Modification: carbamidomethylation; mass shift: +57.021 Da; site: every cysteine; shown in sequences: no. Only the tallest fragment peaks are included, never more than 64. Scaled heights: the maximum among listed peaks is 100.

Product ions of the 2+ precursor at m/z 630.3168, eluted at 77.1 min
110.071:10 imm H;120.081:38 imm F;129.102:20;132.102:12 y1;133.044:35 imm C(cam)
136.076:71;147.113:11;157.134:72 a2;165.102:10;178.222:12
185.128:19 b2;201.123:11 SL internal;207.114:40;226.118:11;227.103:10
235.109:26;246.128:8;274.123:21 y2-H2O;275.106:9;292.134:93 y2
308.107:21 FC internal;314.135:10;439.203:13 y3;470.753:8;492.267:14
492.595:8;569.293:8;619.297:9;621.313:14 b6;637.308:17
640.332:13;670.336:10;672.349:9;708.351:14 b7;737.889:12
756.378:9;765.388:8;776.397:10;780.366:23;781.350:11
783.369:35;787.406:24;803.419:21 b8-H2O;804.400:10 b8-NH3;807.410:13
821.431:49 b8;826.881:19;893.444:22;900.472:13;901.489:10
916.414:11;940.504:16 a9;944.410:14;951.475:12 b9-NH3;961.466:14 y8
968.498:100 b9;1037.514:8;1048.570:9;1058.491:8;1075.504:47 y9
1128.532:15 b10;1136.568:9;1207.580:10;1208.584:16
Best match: AINGQHSLFCL (prob. 99%)
Bond coverage: 7 of 10 | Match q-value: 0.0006 | Organism: Bos taurus | Measured neutral mass: 1258.619 Da | Specificity: one end was not made by the enzyme | Residues the ladder does not order: A1-I2, G4-H6

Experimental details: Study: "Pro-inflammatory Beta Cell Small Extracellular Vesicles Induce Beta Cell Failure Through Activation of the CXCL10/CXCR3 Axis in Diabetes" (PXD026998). Sample organism: Mus musculus. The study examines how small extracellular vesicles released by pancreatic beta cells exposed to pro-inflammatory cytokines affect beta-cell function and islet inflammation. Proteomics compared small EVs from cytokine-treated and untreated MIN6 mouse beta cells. Experimental condition: strain: MIN6; material: small extracellular vesicles from beta cells; treatment: pro-inflammatory cytokines. Digestion: trypsin. Instrument used: Orbitrap Fusion Lumos. Fragmentation used: HCD.